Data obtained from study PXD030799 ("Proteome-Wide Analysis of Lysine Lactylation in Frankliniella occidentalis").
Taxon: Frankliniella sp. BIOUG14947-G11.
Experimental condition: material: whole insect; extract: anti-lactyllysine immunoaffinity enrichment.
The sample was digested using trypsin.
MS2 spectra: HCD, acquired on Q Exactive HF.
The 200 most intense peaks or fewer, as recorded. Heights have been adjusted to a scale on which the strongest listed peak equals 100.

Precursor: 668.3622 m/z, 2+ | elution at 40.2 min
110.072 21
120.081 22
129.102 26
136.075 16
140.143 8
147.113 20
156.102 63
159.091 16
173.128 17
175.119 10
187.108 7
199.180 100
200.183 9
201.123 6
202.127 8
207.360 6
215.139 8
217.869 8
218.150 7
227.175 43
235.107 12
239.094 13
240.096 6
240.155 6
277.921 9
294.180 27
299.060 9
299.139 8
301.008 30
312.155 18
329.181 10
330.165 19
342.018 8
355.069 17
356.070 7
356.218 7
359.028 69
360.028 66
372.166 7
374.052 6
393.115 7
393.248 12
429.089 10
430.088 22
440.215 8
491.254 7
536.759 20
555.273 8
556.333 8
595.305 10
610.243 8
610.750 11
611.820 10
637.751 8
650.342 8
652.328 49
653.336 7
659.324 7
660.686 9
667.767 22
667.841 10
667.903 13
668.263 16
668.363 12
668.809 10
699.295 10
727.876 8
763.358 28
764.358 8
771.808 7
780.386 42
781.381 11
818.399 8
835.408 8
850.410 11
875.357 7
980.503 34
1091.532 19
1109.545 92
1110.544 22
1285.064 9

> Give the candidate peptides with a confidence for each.
* LIEK[Lactyl]QGSDVFK | good, 90%

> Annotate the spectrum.
ion	m/z
a2	199.180
y9	1109.545
y6	652.328
b2	227.175
y7	780.386
y8	980.503
y7-NH3	763.358
y2	294.180
y1-H2O	129.102
y9 M+1	1110.544
imm. F	120.081
y1	147.113
int. EK[Lactyl]	330.165
y9-H2O	1091.532
int. EK[Lactyl]-H2O	312.155
precursor++	668.363
y3	393.248
int. K[Lactyl]Q	329.181
y10++	611.820
y5	595.305
a2 M+1	200.183
y9++	555.273
y7-NH3 M+1	764.358
b4	556.333
y6 M+1	653.336
b3	356.218

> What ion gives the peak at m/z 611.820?
For m/z 611.820, the assignment is y10++: the last 10 residues (IEKQGSDVFK), charge 2+.

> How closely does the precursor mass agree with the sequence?
Taking 668.3614 as the calculated m/z, the error equals +1.2 ppm.